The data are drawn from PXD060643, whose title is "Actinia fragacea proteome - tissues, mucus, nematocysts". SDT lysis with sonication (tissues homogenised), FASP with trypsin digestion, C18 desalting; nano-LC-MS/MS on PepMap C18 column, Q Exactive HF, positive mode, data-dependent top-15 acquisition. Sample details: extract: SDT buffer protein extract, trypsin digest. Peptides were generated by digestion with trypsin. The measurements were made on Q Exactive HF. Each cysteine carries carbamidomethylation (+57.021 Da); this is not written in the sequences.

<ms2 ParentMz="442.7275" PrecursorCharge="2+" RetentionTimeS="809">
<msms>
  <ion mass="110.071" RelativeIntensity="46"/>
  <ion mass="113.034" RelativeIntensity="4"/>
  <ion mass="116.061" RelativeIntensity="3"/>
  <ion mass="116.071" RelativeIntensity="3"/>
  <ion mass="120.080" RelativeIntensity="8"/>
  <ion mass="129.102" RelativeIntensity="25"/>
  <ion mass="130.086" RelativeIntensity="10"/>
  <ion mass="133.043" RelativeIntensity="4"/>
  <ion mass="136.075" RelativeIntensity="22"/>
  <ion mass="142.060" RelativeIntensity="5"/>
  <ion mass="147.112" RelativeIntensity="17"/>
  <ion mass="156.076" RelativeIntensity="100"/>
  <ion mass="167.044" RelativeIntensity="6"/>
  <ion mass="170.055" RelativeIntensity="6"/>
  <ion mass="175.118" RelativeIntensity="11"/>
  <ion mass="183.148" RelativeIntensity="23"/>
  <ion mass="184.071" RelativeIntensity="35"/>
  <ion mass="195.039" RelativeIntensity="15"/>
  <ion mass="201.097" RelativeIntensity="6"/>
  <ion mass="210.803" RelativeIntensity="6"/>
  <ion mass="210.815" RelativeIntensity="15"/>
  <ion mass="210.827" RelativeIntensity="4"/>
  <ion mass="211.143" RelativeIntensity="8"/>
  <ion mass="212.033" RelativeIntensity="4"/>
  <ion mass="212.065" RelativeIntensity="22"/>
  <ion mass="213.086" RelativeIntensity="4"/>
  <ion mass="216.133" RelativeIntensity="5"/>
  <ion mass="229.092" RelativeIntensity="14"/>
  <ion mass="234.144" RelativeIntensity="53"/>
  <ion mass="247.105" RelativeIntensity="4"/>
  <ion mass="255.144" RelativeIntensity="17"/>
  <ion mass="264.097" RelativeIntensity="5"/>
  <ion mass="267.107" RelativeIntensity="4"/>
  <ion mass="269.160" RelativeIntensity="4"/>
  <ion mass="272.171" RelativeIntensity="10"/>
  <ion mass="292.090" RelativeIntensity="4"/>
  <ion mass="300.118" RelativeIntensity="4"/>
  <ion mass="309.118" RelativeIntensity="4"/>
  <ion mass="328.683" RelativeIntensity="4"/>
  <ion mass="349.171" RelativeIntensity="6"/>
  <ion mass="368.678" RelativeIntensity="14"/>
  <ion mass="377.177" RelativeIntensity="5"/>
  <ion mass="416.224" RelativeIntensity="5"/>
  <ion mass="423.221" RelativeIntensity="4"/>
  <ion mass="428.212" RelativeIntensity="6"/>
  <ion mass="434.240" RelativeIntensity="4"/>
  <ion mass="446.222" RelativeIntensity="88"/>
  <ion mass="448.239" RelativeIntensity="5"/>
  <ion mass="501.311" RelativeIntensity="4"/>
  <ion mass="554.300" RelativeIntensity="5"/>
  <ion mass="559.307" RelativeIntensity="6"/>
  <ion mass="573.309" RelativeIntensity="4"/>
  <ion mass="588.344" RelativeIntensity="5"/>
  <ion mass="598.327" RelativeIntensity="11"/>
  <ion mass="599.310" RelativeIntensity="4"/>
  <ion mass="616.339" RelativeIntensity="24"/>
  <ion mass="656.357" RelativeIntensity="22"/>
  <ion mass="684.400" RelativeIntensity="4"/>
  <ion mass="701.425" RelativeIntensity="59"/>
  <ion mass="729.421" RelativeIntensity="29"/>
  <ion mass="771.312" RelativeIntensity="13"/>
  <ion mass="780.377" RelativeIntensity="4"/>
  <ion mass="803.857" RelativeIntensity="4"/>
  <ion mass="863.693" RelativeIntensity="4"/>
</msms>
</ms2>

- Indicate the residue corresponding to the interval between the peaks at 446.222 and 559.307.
  The gap is 113.085, which matches leucine or isoleucine (L/I), residue mass 113.084.

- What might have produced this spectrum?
  NNPIPDSK - 99%

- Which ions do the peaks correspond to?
  - 147.112: y1
- 234.144: y2
- 349.171: y3
- 446.222: y4
- 559.307: y5
- 656.357: y6
- 328.683: y6++
- 229.092: b2
- 129.102: y1-H2O
- 130.086: y1-NH3
- 216.133: y2-H2O
- 428.212: y4-H2O
- 212.065: b2-NH3
- 309.118: b3-NH3
- 201.097: a2
- 300.118: PDS internal
- 423.221: PIPD internal

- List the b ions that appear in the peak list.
  b2.

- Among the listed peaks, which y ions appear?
  y1, y2, y3, y4, y5 and y6.

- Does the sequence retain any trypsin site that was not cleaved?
  No, none.

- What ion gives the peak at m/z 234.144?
  The signal at m/z 234.144 is annotated y2: the last 2 residues (SK), charge 1+.